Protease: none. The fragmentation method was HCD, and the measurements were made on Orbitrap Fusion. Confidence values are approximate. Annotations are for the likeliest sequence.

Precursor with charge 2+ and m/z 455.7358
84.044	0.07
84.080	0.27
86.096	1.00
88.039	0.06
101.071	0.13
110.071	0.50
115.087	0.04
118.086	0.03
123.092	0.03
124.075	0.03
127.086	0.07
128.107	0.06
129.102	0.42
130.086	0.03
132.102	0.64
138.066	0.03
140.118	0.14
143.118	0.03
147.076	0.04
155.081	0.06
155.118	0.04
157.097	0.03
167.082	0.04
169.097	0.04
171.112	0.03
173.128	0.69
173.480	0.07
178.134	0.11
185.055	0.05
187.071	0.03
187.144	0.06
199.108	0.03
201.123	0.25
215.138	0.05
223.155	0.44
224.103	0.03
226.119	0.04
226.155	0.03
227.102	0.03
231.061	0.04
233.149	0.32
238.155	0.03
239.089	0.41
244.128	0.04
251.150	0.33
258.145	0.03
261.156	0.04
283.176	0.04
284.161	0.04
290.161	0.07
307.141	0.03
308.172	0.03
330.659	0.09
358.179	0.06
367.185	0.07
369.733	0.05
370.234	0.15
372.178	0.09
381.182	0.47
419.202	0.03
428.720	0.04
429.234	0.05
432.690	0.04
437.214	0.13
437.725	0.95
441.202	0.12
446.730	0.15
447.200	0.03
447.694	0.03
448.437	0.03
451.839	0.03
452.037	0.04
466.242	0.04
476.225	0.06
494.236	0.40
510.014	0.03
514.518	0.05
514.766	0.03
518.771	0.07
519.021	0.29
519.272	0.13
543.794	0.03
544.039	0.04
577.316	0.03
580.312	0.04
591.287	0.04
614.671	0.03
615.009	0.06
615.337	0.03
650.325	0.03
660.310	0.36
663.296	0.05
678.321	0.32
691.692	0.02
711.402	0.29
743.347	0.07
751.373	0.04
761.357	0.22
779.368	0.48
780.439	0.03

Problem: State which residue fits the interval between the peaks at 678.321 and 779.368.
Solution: Gap 101.047: threonine (T), residue mass 101.048.

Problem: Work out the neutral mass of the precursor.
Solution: It comes to 909.457 Da, via (m/z − 1.00728) × 2.

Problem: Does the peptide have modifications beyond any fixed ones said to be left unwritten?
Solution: No, none.

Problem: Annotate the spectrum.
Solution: Imm-E-H2O (84.044), Imm-L/I (86.096), Imm-H (110.071), internal GP-CO (127.086), y1 (132.102), internal IG-CO (143.118), internal GP (155.081), internal IG (171.112), internal GE (187.071), y2-H2O (215.138), a2 (223.155), y2 (233.149), b2 (251.150), b3-H2O (290.161), b3 (308.172), b7-H2O++ (330.659), b8-H2O++ (381.182), b4-H2O (419.202), b4 (437.214), prec-H2O++ (446.730), a5 (466.242), b5-H2O (476.225), b5 (494.236), b6 (591.287), a7 (650.325), b7 (678.321), a8 (751.373), b8-H2O (761.357), b8 (779.368)

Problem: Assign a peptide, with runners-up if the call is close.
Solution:
* HIGEGPSTI, almost certain

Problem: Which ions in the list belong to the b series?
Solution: b2, b3, b4, b5, b6, b7 and b8.

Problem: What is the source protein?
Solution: TBC1 domain family member 4 (TBC1D4, O60343), residues 531 to 539.

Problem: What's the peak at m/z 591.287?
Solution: The signal at m/z 591.287 is annotated b6: the first 6 residues (HIGEGP), charge 1+.